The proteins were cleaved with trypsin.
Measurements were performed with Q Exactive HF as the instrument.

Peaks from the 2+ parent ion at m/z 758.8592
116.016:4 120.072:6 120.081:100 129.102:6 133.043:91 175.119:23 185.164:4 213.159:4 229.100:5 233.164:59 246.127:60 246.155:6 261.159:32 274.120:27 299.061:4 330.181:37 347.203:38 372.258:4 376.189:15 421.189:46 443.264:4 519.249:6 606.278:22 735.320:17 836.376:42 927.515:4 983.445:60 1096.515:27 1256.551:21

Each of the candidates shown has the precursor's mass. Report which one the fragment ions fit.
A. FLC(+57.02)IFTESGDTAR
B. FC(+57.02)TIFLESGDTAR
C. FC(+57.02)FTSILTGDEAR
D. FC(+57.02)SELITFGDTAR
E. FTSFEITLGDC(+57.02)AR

(A)
In terms of matched b and y ions, the counts are 12 for A, 6 for B, 2 for C, 4 for D and 2 for E.

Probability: 0.99
Peak annotations:
imm(F) 120.081
imm(C(cam)) 133.043
int LC(+57.02)-CO 246.127
y9 983.445
a2 233.164
b3 421.189
y8 836.376
y3 347.203
y3-NH3 330.181
b2 261.159
y10 1096.515
int LC(+57.02) 274.120
y1 175.119
y6 606.278
y11 1256.551
y7 735.320
y2 246.155
y5 519.249